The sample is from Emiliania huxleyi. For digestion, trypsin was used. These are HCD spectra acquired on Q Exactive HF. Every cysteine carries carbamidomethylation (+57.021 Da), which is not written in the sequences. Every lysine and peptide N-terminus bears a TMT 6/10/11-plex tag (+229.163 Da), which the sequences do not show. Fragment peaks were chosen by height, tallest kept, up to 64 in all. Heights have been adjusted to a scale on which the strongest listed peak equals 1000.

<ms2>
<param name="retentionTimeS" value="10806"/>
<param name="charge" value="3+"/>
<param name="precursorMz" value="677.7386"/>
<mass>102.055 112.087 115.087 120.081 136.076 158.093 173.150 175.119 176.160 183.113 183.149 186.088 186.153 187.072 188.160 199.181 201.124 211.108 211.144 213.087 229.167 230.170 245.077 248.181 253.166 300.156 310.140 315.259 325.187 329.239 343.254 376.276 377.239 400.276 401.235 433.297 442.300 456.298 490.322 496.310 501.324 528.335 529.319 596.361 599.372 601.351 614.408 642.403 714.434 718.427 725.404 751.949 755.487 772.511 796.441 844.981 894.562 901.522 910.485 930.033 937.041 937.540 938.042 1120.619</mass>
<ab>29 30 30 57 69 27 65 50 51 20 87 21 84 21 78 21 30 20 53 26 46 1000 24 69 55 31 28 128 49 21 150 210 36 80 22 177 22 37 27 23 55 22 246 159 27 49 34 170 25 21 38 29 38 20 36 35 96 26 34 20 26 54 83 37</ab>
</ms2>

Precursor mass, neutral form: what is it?
Computed: 2030.194 Da. Method: (m/z − 1.00728) × 3.

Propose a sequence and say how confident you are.
LGEILRPLNAEYGK (secure, 99%)

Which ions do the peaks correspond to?
102.055 -> imm(E) | 112.087 -> imm(R-NH3) | 136.076 -> imm(Y) | 158.093 -> internal NA-CO | 183.149 -> internal PL-CO | 186.088 -> internal NA | 187.072 -> internal GE | 211.144 -> internal PL | 230.170 -> cleaved tag | 300.156 -> internal GEI | 315.259 -> a1 | 325.187 -> internal PLN | 343.254 -> b1 | 376.276 -> y1 | 400.276 -> b2 | 433.297 -> y2 | 456.298 -> b6 2+ | 496.310 -> b7-NH3 2+ | 501.324 -> a3 | 529.319 -> b3 | 596.361 -> y3 | 614.408 -> a4 | 642.403 -> b4 | 718.427 -> b11 2+ | 725.404 -> y4 | 751.949 -> y11 2+ | 755.487 -> b5 | 796.441 -> y5 | 844.981 -> y13 2+ | 894.562 -> b6-NH3 | 910.485 -> y6 | 1120.619 -> y8

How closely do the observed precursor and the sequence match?
By calculation the m/z is 677.7383, which means an error of +0.5 ppm.

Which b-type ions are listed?
b1, b2, b3, b4, b5, b6 and b11.

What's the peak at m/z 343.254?
m/z 343.254 is due to b1, that is, the first residue (L), charge 1+.